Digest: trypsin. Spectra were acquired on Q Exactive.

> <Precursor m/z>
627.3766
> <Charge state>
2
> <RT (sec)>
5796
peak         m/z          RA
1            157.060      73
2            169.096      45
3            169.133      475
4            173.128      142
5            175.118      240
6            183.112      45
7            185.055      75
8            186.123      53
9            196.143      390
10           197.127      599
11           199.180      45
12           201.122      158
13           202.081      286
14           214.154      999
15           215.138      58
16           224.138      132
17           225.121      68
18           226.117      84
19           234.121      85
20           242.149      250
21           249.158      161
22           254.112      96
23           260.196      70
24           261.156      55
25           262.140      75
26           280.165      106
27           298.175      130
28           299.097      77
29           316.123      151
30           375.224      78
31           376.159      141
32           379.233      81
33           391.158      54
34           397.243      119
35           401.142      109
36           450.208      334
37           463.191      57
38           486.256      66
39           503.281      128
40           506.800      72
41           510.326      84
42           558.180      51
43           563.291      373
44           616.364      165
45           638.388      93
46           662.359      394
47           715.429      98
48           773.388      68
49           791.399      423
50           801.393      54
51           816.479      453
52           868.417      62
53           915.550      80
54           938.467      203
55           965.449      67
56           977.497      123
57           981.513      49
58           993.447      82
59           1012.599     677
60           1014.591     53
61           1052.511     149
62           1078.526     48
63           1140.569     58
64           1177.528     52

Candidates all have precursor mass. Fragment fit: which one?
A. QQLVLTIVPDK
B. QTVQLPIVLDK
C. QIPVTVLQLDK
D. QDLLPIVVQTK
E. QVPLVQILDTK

C = QIPVTVLQLDK. Matches among the b and y ions: 1 for A, 2 for B, 11 for C, 0 for D and 1 for E.

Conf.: 99%
Fragment annotation: {"a2": 214.15, "b2-H2O": 224.14, "b2-NH3": 225.12, "b2": 242.15, "y2": 262.14, "internal-PVT-H2O": 280.17, "internal-PVT": 298.18, "y3": 375.22, "internal-PVTV": 397.24, "y4-NH3": 486.26, "y4": 503.28, "y9++": 506.80, "internal-PVTVL": 510.33, "y5": 616.36, "b6": 638.39, "y6": 715.43, "y7": 816.48, "y8": 915.55, "y9": 1012.60}